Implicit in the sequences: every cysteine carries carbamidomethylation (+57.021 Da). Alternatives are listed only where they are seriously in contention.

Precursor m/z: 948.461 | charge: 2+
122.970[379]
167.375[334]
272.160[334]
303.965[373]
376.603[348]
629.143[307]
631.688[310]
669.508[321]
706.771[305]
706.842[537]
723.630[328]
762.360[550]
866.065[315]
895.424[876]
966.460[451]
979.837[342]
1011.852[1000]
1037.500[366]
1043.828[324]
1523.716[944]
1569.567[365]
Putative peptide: TGLTPLM[+15.9949]EAASGGYAEVGR, 90%
PTMs: oxidation on M7; Elemental formula: C80H130N22O29S; Explained intensity: 37%; Bond coverage: 5 of 18; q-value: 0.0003; Neutral mass: 1894.907 Da; Order not shown by the fragments: T1-L3, P5-E8, S11-R19
Peaks accounted for:
| m/z | ion |
|---|---|
| 1523.72 | y_15 |
| 895.42 | y_9 |
| 762.36 | y_15^2+ |
| 966.46 | y_10 |
| 1037.50 | y_11 |
| 272.16 | b_3 |

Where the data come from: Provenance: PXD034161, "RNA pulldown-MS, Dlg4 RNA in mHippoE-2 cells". This one is from Mus musculus. Conditions of this sample: strain: mHippoE-2; material: hippocampal cell line lysate; extract: RNA pulldown, streptavidin-agarose, biotin elution. Proteins were digested with trypsin. The mass spectrometer used for acquisition was Q Exactive HF.